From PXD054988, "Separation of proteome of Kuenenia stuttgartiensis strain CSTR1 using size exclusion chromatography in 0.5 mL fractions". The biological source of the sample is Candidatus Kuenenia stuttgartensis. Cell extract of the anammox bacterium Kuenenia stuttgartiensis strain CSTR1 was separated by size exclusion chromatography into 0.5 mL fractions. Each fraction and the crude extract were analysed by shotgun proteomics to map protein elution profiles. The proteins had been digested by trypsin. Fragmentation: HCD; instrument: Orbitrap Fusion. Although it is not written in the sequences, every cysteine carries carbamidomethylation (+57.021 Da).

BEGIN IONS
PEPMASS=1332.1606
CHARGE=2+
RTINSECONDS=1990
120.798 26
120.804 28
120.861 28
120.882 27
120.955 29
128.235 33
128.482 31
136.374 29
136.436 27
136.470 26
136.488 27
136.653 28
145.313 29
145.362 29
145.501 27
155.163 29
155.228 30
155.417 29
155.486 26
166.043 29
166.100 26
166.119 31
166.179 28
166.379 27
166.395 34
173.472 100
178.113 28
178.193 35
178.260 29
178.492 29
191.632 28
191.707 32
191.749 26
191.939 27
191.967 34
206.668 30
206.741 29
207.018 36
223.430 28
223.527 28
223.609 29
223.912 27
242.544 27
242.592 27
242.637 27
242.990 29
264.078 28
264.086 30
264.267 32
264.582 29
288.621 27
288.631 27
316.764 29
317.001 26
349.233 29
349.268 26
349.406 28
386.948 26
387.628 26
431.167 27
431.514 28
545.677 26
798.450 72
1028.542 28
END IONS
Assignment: AGINPVVCINAFYTDTEPEINAVR - toss-up
Precursor neutral mass: 2662.307 Da
Fragment annotation:
798.450	y7
1028.542	y9